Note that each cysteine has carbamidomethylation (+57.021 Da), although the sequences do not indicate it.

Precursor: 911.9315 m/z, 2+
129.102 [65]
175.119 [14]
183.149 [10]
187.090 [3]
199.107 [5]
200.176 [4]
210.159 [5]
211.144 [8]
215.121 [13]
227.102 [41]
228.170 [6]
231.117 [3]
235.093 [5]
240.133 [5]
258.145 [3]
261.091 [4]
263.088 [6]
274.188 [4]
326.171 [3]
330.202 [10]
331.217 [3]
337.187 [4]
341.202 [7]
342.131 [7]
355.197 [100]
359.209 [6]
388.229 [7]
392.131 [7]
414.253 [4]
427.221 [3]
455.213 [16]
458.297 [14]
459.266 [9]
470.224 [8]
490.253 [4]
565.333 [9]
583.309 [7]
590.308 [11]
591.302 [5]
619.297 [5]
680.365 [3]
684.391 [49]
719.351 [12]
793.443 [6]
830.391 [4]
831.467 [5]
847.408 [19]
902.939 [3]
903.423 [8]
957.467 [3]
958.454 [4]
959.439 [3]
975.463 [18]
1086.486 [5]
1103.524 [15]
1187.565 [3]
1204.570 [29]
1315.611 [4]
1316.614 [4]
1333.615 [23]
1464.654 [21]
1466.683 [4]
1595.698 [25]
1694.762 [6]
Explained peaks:
ion	m/z
y1 +R	175.12
y2 +V	274.19
y3 +N	388.23
y4 +A	459.27
y5 +M	590.31
y6 +E	719.35
y7 +Q	847.41
y8 +Q	975.46
y9 +Q	1103.52
y10 +T	1204.57
y11 +E	1333.62
y12 +M	1464.65
y13 +M	1595.70
y14 +V	1694.76
b2 +KV	228.17
b3 +M	359.21
b4 +M	490.25
b5 +E	619.30
y11-H2O	1315.61
b2-H2O	210.16
b2-NH3	211.14
b3-H2O	341.20
b7-H2O	830.39
b8-H2O	958.45
b8-NH3	959.44
a2	200.18
a3	331.22
a5	591.30
precursor-NH3++	903.42
int(VM)	231.12
int(MM-CO)	235.09
int(ME)	261.09
int(MM)	263.09
int(MME)	392.13
y11-H2O M+1	1316.61
Match: KVMMETQQQEMANVR
How sure: 0.99
Mass error: -2.8 ppm
Bonds covered: 14 of 14
Species: Mus musculus
Observed mass: 1821.848 Da
Stretches of unproven order: none

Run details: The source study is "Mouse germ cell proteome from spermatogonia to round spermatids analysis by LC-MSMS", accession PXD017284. Sample origin: Mus musculus. The sample: material: male germ cells; time: round spermatids; fraction: fraction 1. Proteins were cut into peptides with trypsin. MS2 spectra: HCD, acquired on Q Exactive HF.